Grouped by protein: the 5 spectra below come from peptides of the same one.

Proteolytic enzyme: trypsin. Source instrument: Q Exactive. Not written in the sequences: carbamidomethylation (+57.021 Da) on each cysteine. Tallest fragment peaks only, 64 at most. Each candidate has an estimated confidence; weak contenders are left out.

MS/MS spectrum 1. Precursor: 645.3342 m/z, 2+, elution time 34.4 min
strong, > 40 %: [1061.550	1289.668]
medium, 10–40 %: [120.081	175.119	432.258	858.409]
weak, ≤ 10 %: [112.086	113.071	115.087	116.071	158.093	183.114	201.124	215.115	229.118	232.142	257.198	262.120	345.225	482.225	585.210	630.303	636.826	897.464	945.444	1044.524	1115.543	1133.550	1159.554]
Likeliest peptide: LDFNRPDSIGR
Confidence: high
Peak identities:
* 112.086 = imm. R-17
* 120.081 = imm. F
* 158.093 = y1-17
* 175.119 = y1
* 201.124 = a2
* 215.115 = y2-17
* 229.118 = b2
* 232.142 = y2
* 262.120 = int FN
* 345.225 = y3
* 432.258 = y4
* 636.826 = precursor-17^2
* 858.409 = b7
* 897.464 = y8-17
* 945.444 = b8
* 1044.524 = y9-17
* 1061.550 = y9
* 1115.543 = b10
* 1159.554 = y10-17
* 1289.668 = precursor

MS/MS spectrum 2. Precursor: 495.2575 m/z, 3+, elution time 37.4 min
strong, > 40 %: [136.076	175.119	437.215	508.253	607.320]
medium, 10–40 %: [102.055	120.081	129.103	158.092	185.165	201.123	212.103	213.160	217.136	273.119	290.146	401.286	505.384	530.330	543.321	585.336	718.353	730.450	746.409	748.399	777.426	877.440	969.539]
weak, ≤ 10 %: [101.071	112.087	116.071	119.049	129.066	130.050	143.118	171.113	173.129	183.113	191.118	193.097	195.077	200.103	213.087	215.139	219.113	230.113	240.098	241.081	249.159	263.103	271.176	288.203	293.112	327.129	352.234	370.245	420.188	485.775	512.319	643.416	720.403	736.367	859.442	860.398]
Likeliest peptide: KLQASGYEVAFDR
Confidence: high
Peak identities:
* 101.071 = imm. Q
* 102.055 = imm. E
* 112.087 = imm. R-17
* 120.081 = imm. F
* 136.076 = imm. Y
* 143.118 = int VA-28
* 158.092 = y1-17
* 171.113 = int VA
* 175.119 = y1
* 200.103 = int QA
* 219.113 = y3^2
* 263.103 = int FD
* 273.119 = y2-17
* 290.146 = y2
* 293.112 = int YE
* 352.234 = b3-18
* 370.245 = b3
* 420.188 = y3-17
* 437.215 = y3
* 508.253 = y4
* 585.336 = b6
* 607.320 = y5
* 718.353 = y6-18
* 720.403 = a7
* 736.367 = y6
* 748.399 = b7
* 877.440 = b8
Probable co-eluting peptide: QESLELIR, 2+, precursor 494.28. Ions: y2 288.203, y3 401.286, y4 530.330, y5 643.416, y6 730.450

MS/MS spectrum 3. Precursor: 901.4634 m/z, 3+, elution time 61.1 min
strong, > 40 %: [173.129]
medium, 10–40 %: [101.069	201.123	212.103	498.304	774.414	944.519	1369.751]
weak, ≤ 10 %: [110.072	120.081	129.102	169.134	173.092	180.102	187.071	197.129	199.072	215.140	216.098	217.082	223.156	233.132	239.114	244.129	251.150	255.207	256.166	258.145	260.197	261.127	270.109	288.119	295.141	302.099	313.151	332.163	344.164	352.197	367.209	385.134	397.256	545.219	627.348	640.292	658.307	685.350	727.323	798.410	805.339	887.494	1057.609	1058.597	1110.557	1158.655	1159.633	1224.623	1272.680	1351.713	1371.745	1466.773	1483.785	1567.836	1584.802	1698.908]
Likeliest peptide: TVGEDTAALM(ox)LTNPNTLGLFETHIK
Confidence: high
Peak identities:
* 110.072 = imm. H
* 120.081 = imm. F
* 129.102 = y1-18
* 173.092 = int TA
* 173.129 = a2
* 187.071 = int GE
* 197.129 = int LT-18
* 199.072 = int DT-18
* 201.123 = b2
* 212.103 = int NP
* 215.140 = int LT
* 216.098 = int TN
* 217.082 = int DT
* 223.156 = int HI-28
* 233.132 = int LM(ox)-28
* 239.114 = int TH
* 244.129 = int TAA
* 251.150 = int HI
* 256.166 = int AAL
* 258.145 = b3
* 260.197 = y2
* 261.127 = int LM(ox)
* 270.109 = int DTA-18
* 288.119 = int DTA
* 295.141 = int TNP-18
* 302.099 = int GED
* 313.151 = int TNP
* 332.163 = int ALM(ox)
* 352.197 = int THI
* 397.256 = y3
* 498.304 = y4
* 627.348 = y5
* 727.323 = b8-18
* 774.414 = y6
* 887.494 = y7
* 944.519 = y8
* 1057.609 = y9
* 1158.655 = y10
* 1272.680 = y11
* 1369.751 = y12
* 1466.773 = y13-17
* 1483.785 = y13

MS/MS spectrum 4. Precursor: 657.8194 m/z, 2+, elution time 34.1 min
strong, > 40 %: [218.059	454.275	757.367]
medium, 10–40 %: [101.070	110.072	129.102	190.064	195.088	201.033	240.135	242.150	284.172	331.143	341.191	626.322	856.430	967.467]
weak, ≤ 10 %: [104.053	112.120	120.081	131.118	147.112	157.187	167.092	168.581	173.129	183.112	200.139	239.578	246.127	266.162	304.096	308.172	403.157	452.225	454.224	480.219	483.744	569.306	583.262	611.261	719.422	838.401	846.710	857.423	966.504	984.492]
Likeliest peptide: GCIQVMGDLGHK
Confidence: high
Peak identities:
* 101.070 = imm. Q
* 104.053 = imm. M
* 110.072 = imm. H
* 129.102 = y1-18
* 147.112 = y1
* 167.092 = int GH-28
* 190.064 = a2
* 195.088 = int GH
* 218.059 = b2
* 242.150 = int IQ
* 266.162 = y2-18
* 284.172 = y2
* 304.096 = int MGD
* 308.172 = int LGH
* 331.143 = b3
* 341.191 = y3
* 454.275 = y4
* 483.744 = y9-18^2
* 569.306 = y5
* 626.322 = y6
* 757.367 = y7
* 856.430 = y8
* 967.467 = y9-17
* 984.492 = y9

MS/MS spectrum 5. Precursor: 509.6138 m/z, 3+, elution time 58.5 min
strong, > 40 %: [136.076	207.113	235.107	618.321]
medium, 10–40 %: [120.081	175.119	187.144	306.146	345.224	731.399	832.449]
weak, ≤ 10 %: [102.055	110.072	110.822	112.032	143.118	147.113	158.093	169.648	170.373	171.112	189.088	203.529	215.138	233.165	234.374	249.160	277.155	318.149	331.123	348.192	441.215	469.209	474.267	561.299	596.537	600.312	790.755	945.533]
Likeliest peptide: AYAYILTLGSEGIR
Confidence: high
Peak identities:
* 102.055 = imm. E
* 136.076 = imm. Y
* 143.118 = int LG-28
* 158.093 = y1-17
* 171.112 = int LG
* 175.119 = y1
* 187.144 = int LT-28
* 207.113 = a2
* 215.138 = int LT
* 235.107 = b2
* 249.160 = int YI-28
* 277.155 = int YI
* 306.146 = b3
* 331.123 = int GSEG
* 345.224 = y3
* 348.192 = int AYI
* 441.215 = a4
* 469.209 = b4
* 474.267 = y4
* 561.299 = y5
* 600.312 = y6-18
* 618.321 = y6
* 731.399 = y7
* 832.449 = y8
* 945.533 = y9

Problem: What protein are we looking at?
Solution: Probable glycine dehydrogenase (decarboxylating) subunit 2 (gcvP2, S6A4C1, Treponema pedis).

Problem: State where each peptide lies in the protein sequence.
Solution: GCIQVMGDLGHK (103-114), TVGEDTAALMLTNPNTLGLFETHIK (197-221), LDFNRPDSIGR (304-314), AYAYILTLGSEGIR (328-341), KLQASGYEVAFDR (357-369).

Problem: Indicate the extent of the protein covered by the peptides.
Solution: They account for 75 of the protein's 483 residues (16%).